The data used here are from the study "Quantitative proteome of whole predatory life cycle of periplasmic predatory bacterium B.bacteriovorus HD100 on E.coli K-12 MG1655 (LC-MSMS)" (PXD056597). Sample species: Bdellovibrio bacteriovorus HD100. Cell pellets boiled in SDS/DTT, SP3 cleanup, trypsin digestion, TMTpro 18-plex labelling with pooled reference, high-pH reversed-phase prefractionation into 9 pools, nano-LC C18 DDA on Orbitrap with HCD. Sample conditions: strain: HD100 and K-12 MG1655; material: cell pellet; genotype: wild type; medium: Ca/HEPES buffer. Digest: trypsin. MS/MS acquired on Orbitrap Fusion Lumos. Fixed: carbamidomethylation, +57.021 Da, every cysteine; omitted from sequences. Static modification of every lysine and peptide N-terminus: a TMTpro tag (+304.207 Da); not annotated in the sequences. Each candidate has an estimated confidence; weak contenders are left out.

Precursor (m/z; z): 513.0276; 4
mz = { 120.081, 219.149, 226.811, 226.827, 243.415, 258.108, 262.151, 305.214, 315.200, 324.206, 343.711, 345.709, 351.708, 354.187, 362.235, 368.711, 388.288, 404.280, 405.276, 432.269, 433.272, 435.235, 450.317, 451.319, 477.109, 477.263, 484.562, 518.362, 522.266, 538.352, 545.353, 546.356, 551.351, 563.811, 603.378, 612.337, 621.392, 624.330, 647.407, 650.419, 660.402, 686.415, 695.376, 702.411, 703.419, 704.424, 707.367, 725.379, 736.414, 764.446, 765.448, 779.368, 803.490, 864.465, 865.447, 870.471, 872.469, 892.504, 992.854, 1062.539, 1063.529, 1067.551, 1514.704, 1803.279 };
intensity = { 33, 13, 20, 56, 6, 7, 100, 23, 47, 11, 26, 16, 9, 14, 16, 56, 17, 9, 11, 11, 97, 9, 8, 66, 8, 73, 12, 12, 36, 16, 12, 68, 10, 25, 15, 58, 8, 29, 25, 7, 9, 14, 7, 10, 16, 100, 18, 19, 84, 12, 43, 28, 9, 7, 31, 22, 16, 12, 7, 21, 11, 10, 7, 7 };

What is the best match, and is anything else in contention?
GDFTTPGKDSPYR - 99%

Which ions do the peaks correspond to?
[(435.24, "y3"), (522.27, "y4"), (563.81, "y7(2+)"), (612.34, "y8(2+)"), (362.24, "b1"), (477.26, "b2"), (624.33, "b3"), (725.38, "b4"), (707.37, "b4-H2O"), (120.08, "F immonium"), (305.21, "tag ion")]

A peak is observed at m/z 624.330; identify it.
Assignment for m/z 624.330: b3, i.e. the first 3 residues (GDF), charge 1+.

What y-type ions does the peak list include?
y3, y4, y7 and y8.

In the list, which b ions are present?
b1, b2, b3 and b4.

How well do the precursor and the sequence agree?
Theoretical m/z 513.0279; mass error -0.5 ppm.